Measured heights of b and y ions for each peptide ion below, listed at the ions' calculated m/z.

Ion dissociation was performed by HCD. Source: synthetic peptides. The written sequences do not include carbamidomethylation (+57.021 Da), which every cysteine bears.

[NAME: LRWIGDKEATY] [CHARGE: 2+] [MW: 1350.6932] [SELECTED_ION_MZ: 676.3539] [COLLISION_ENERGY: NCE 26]
|m/z|INTENSITY|assignment|
|-----|-----|-----|
|182.081|137|y1|
|270.192|125|b2|
|283.129|400|y2|
|354.166|62|y3|
|435.253|37|b7++|
|456.272|75|b3|
|483.209|37|y4|
|499.775|375|b8++|
|535.293|749|b9++|
|569.356|387|b4|
|585.817|999|b10++|
|611.304|137|y5|
|619.812|25|y10++|
|626.377|100|b5|
|726.330|25|y6|
|741.404|512|b6|
|783.352|100|y7|
|869.499|237|b7|
|896.436|25|y8|
|998.542|325|b8|
|1069.579|325|b9|
|1082.515|100|y9|
END

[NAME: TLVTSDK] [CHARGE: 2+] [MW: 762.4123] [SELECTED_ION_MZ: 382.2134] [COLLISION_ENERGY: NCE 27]
|m/z|INTENSITY|assignment|
|-----|-----|-----|
|147.113|60|y1|
|215.139|330|b2|
|262.140|90|y2|
|314.207|10|b3|
|349.172|200|y3|
|450.219|370|y4|
|549.288|999|y5|
|662.372|80|y6|
END

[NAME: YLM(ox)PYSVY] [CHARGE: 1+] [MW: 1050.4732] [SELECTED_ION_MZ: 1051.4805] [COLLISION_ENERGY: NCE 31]
|m/z|INTENSITY|assignment|
|-----|-----|-----|
|182.081|90|y1|
|277.155|500|b2|
|281.150|70|y2|
|368.182|90|y3|
|424.190|999|b3|
|521.243|60|b4|
|628.298|739|y5|
|684.306|100|b5|
|771.338|70|b6|
|775.333|50|y6|
END

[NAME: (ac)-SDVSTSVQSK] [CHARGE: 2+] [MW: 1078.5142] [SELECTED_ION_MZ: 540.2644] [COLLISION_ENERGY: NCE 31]
|m/z|INTENSITY|assignment|
|-----|-----|-----|
|147.113|130|y1|
|234.145|100|y2|
|245.077|50|b2|
|344.145|180|b3|
|362.203|120|y3|
|431.177|90|b4|
|461.272|90|y4|
|548.304|180|y5|
|649.352|250|y6|
|736.384|999|y7|
|835.452|70|y8|
|950.479|20|y9|
END

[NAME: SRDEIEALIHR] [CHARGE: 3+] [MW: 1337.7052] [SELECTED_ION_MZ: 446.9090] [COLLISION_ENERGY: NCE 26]
|m/z|INTENSITY|assignment|
|-----|-----|-----|
|156.593|48|y2++|
|175.119|143|y1|
|213.135|159|y3++|
|244.609|32|b4++|
|269.677|222|y4++|
|301.151|32|b5++|
|305.195|238|y5++|
|312.178|523|y2|
|359.167|32|b3|
|365.672|111|b6++|
|369.716|63|y6++|
|401.190|159|b7++|
|425.262|999|y3|
|426.259|222|y7++|
|457.733|48|b8++|
|488.210|602|b4|
|538.346|571|y4|
|548.293|16|y9++|
|582.804|32|b10++|
|601.294|634|b5|
|609.383|666|y5|
|730.337|634|b6|
|738.426|254|y6|
|801.374|777|b7|
|914.458|301|b8|
|1027.542|48|b9|
END

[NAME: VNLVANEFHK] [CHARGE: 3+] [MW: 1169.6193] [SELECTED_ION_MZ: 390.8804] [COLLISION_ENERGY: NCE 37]
|m/z|INTENSITY|assignment|
|-----|-----|-----|
|147.113|180|y1|
|214.119|549|b2|
|216.124|10|y3++|
|284.172|999|y2|
|327.203|260|b3|
|337.666|30|y5++|
|373.185|60|y6++|
|431.240|300|y3|
|560.283|140|y4|
|674.326|160|y5|
|745.363|370|y6|
|844.431|120|y7|
END

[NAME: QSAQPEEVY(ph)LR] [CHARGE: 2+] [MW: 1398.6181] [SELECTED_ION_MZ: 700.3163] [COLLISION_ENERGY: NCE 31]
|m/z|INTENSITY|assignment|
|-----|-----|-----|
|175.119|50|y1|
|216.098|90|b2|
|287.135|200|b3|
|288.203|20|y2|
|415.194|40|b4|
|493.223|180|y7++|
|531.233|80|y3|
|630.301|90|y4|
|759.344|60|y5|
|888.386|40|y6|
|985.439|999|y7|
|1184.535|80|y9|
|1271.567|20|y10|
END

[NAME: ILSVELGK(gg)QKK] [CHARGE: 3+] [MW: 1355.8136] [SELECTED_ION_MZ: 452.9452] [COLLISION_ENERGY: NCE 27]
|m/z|INTENSITY|assignment|
|-----|-----|-----|
|147.113|30|y1|
|227.175|100|b2|
|408.259|40|y6++|
|472.780|80|y7++|
|522.314|60|y8++|
|565.830|999|y9++|
|622.372|440|y10++|
|645.404|10|y4|
|702.426|100|y5|
|815.510|50|y6|
|944.552|70|y7|
END

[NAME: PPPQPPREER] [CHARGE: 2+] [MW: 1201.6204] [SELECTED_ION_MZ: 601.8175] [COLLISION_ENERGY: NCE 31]
|m/z|INTENSITY|assignment|
|-----|-----|-----|
|175.119|193|y1|
|195.113|64|b2|
|304.162|258|y2|
|420.224|32|b4|
|504.765|354|y8++|
|553.291|999|y9++|
|783.411|97|y6|
|899.473|193|b8|
|1008.522|226|y8|
|1028.516|129|b9|
END

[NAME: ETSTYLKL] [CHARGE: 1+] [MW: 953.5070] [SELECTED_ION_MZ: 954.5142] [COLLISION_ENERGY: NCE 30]
|m/z|INTENSITY|assignment|
|-----|-----|-----|
|231.098|148|b2|
|260.197|999|y2|
|318.130|91|b3|
|373.281|488|y3|
|419.177|352|b4|
|536.344|272|y4|
|582.241|465|b5|
|637.392|114|y5|
|695.325|227|b6|
END

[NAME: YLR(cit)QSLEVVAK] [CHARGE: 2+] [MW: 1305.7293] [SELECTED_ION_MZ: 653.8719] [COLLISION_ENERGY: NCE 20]
|m/z|INTENSITY|assignment|
|-----|-----|-----|
|147.113|90|y1|
|218.150|230|y2|
|277.155|569|b2|
|317.218|150|y3|
|416.287|100|y4|
|434.240|400|b3|
|437.256|20|y8++|
|515.798|999|y9++|
|562.298|120|b4|
|572.340|170|y10++|
|649.330|50|b5|
|658.413|130|y6|
|745.445|370|y7|
|762.414|30|b6|
|873.504|739|y8|
|891.457|40|b7|
|990.525|50|b8|
|1030.589|310|y9|
|1089.594|80|b9|
|1160.631|30|b10|
END

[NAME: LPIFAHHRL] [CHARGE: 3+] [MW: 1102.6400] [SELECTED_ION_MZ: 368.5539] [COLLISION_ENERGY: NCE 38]
|m/z|INTENSITY|assignment|
|-----|-----|-----|
|211.144|490|b2|
|213.135|90|y3++|
|281.664|539|y4++|
|288.203|350|y2|
|317.183|220|y5++|
|390.717|270|y6++|
|425.262|999|y3|
|447.259|50|y7++|
|562.321|589|y4|
|633.358|729|y5|
|780.426|969|y6|
|893.510|180|y7|
END